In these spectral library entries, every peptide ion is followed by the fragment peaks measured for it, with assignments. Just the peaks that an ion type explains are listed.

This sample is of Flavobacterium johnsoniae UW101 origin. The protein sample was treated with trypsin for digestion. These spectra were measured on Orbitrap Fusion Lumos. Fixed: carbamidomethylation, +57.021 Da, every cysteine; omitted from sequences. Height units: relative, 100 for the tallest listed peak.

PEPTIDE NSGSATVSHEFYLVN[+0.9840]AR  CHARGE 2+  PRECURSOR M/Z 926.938
(175.118 13) [y1] (202.081 12) [b2] (246.155 100) [y2] (344.154 6) [y3-NH3] (346.134 5) [b4]
(361.181 21) [y3] (575.282 6) [y9²⁺] (736.393 6) [y6] (841.378 6) [b9] (883.464 15) [y7]
(1012.507 7) [y8] (1149.563 9) [y9] (1236.592 23) [y10] (1335.656 6) [y11] (1436.707 7) [y12]
Probability correct: 99%

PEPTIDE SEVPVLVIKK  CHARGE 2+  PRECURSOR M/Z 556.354
(129.101 9) [y1-H2O] (130.085 2) [y1-NH3] (147.112 5) [y1] (169.133 9) [internal-VP-CO] (189.086 29) [a2]
(197.127 10) [internal-VP] (213.159 2) [internal-VL] (217.081 100) [b2] (242.185 4) [internal-IK] (257.195 1) [y2-H2O]
(275.206 6) [y2] (298.138 1) [b3-H2O] (310.211 19) [internal-PVL] (312.227 1) [internal-VLV] (316.149 7) [b3]
(326.243 1) [internal-LVI] (388.290 9) [y3] (398.784 24) [y7²⁺] (409.279 29) [internal-VPVL] (448.318 4) [y8²⁺]
(487.358 6) [y4] (522.362 12) [internal-PVLVI] (600.441 14) [y5] (650.457 5) [internal-PVLVIK] (699.509 8) [y6]
(796.560 91) [y7] (895.627 8) [y8]
Probability correct: 99%